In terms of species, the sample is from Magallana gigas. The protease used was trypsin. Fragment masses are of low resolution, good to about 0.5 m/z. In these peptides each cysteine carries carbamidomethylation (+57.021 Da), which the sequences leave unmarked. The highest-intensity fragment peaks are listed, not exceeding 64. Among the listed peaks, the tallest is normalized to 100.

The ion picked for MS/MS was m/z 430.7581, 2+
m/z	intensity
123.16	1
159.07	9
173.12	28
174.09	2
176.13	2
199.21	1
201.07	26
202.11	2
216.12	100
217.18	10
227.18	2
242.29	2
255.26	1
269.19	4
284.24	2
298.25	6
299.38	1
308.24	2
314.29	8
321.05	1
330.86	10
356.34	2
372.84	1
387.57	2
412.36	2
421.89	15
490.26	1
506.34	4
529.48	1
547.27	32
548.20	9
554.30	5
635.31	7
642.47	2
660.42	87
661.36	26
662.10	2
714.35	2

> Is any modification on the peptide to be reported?
No modification to report.

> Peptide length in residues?
8 residues.

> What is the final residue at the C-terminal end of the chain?
K (lysine).

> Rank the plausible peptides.
  SLIGTLEK | 99%

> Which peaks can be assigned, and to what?
173.12 = a2, 201.07 = b2, 314.29 = b3, 330.86 = y6 2+, 421.89 = parent-H2O 2+, 547.27 = y5, 548.20 = y5 13C, 660.42 = y6, 661.36 = y6 13C

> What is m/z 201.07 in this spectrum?
The signal at m/z 201.07 corresponds to b2, namely the first 2 residues (SL), charge 1+.